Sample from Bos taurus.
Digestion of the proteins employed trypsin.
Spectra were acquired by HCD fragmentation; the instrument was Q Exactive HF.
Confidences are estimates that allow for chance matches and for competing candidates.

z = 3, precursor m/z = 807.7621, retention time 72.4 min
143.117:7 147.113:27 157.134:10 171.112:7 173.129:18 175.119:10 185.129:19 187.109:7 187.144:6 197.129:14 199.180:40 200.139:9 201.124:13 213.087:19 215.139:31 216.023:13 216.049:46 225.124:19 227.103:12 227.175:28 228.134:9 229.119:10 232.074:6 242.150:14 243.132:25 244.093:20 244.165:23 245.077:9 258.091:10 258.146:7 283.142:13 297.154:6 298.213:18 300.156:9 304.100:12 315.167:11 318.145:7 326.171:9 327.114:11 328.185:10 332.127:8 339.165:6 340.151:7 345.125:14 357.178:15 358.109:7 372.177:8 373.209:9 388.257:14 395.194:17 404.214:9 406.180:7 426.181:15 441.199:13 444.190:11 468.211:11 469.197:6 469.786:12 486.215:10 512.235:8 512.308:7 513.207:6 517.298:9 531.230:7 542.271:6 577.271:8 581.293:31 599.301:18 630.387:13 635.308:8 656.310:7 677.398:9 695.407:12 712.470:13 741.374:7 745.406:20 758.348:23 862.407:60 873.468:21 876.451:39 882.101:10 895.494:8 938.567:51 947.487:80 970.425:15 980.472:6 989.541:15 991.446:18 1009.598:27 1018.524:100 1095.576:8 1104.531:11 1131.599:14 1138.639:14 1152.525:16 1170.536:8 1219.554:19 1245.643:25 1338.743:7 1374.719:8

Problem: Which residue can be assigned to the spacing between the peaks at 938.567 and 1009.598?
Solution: The gap is 71.031, which matches alanine (A), residue mass 71.037.

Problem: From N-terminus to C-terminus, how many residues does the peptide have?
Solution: Its length is 24 residues.

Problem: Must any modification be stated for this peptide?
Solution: Yes. Modification(s): carbamidomethylation on C1.

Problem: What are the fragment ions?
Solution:
- y1, 147.11
- int(VGA), 228.13
- int(EGG), 244.09
- y2, 244.17
- b2, 258.09
- int(SVGA), 315.17
- int(PDL), 326.17
- b3-H2O, 327.11
- b3, 345.13
- int(EGGI), 357.18
- int(SVSV), 373.21
- b4-H2O, 426.18
- b4, 444.19
- y9++, 469.79
- b5-H2O, 513.21
- b5, 531.23
- y7, 712.47
- b8, 758.35
- y9, 938.57
- b10, 970.43
- y20++, 989.54
- y10, 1009.60
- y11, 1138.64
- b12-H2O, 1152.53
- b12, 1170.54
- y13, 1338.74

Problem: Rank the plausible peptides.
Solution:
1. C[Carbamidomethyl]PSVSVGAPDLSLEAPEGGIKLPK	99%

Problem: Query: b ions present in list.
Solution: b2, b3, b4, b5, b8, b10 and b12.

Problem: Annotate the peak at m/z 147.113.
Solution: It is y1 at m/z 147.113: the last residue (K), charge 1+.